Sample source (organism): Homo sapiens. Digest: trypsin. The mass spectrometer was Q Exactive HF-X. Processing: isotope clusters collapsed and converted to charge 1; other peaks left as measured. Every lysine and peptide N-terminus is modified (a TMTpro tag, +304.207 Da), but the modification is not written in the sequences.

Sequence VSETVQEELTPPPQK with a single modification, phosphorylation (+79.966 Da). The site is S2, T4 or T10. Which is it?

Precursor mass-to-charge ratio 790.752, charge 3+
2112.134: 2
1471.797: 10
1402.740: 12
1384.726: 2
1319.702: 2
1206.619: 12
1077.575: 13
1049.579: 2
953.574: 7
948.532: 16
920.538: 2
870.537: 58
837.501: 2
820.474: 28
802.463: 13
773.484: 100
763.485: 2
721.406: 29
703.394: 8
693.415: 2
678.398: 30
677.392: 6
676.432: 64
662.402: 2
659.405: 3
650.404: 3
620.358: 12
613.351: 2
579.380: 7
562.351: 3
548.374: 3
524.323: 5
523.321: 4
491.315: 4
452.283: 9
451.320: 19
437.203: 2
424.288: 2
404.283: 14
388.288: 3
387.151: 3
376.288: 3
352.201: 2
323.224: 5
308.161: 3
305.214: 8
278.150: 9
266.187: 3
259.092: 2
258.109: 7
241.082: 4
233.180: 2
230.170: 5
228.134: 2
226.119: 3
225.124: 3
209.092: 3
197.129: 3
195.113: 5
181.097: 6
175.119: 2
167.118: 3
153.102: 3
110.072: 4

When tested against b4 at 721.406, b5 at 820.474 and b6 at 948.532, the placement at T10 holds and the placement at T4 does not. b4 at 721.406, b5 at 820.474 and b6 at 948.532 will fit T10 but will not fit S2. Site assignment: T10 (VSETVQEELT[Phospho]PPPQK).

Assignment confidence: 99%
Labelled peaks:
y1 451.320
y2 579.380
y3 676.432
y4 773.484
y5 870.537
b1 404.283
b2 491.315
b3 620.358
b4 721.406
b5 820.474
b6 948.532
b7 1077.575
b8 1206.619
b9 1319.702
y2-17 562.351
y3-17 659.405
y6-98 953.574
b4-18 703.394
b5-18 802.463
b10-98 1402.740
a1 376.288
a4 693.415
a6 920.538
a7 1049.579
internal PP-28 167.118
internal PP 195.113
internal PQ 226.119
internal VQ 228.134
internal EE-18 241.082
internal QE 258.109
internal EE 259.092
internal QEE 387.151
tag ion 305.214